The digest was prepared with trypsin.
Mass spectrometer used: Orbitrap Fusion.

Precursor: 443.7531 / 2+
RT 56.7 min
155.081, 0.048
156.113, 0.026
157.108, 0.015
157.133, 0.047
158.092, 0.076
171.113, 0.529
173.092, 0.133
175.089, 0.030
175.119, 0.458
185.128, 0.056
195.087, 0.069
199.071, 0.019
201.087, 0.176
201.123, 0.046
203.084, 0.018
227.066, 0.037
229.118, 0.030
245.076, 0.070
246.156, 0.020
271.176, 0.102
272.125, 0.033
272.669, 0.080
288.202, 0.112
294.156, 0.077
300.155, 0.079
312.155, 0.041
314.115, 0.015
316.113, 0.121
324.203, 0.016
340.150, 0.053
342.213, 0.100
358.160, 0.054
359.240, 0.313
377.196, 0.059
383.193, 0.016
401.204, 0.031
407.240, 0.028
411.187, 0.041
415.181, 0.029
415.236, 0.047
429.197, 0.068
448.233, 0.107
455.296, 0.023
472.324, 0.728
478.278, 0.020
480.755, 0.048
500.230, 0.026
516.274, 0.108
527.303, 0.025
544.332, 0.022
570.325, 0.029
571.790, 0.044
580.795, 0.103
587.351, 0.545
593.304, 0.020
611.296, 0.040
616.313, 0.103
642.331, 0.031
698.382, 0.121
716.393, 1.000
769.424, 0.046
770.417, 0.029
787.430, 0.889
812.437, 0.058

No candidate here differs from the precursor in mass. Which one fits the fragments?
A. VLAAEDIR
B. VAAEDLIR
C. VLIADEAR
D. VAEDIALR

Select D (VAEDIALR). Matches (b and y ions) = 3 for A, 5 for B, 3 for C and 10 for D.

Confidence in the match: very strong, 99%
Peak annotations: 157.108 = y1-18 | 157.133 = internal-IA-28 | 158.092 = y1-17 | 171.113 = b2 | 173.092 = internal-AE-28 | 175.119 = y1 | 185.128 = internal-IA | 201.087 = internal-AE | 201.123 = internal-DI-28 | 227.066 = internal-ED-18 | 229.118 = internal-DI | 245.076 = internal-ED | 271.176 = y2-17 | 288.202 = y2 | 300.155 = b3 | 316.113 = internal-AED | 340.150 = internal-EDI-18 | 342.213 = y3-17 | 358.160 = internal-EDI | 359.240 = y3 | 415.181 = b4 | 429.197 = internal-AEDI | 455.296 = y4-17 | 472.324 = y4 | 570.325 = y5-17 | 587.351 = y5 | 698.382 = y6-18 | 716.393 = y6 | 769.424 = y7-18 | 787.430 = y7